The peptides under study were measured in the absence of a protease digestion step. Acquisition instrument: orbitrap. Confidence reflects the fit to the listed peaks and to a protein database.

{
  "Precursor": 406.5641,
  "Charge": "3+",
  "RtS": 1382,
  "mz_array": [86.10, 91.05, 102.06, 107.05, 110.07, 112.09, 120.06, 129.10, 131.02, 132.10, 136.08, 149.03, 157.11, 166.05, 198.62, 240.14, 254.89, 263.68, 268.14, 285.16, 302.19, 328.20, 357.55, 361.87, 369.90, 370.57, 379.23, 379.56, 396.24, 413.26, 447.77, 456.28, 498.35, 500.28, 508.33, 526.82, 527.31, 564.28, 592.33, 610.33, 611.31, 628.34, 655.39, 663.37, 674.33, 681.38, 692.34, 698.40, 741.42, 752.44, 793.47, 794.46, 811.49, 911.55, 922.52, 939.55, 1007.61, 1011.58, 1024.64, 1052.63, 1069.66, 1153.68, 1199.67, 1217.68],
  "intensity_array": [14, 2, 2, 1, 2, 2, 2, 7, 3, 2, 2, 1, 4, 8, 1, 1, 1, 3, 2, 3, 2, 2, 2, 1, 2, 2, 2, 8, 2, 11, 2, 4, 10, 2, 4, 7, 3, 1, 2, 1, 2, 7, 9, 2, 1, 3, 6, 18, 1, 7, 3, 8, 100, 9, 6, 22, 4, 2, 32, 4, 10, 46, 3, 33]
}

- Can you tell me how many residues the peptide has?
  Peptide length = 9 residues.

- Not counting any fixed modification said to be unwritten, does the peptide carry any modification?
  Yes. Present: oxidation on M9.

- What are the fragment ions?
  86.10: L/I immonium
102.06: E immonium
112.09: R-NH3 immonium
166.05: y_1
198.62: b_3-NH3++
263.68: b_4++
268.14: b_2-NH3
285.16: b_2
396.24: b_3-NH3
413.26: b_3
500.28: y_4-CH4SO
508.33: b_4-H2O
526.82: b_8++
564.28: y_4
628.34: y_5-CH4SO
674.33: y_5-H2O
692.34: y_5
741.42: y_6-CH4SO
793.47: b_6-NH3
911.55: a_7
922.52: b_7-NH3
939.55: b_7
1024.64: a_8
1052.63: b_8
1217.68: parent

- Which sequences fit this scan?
  RQKIQRELM(+15.99)
Conf.: 99%

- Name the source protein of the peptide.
  Zinc finger CCCH domain-containing protein 13 (ZC3H13, Q5T200), residues 170 to 178.

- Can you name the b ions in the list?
  b2, b3, b4, b7 and b8.

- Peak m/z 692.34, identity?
  m/z 692.34 is labelled y_5, which refers to the last 5 residues (QRELM), charge 1+.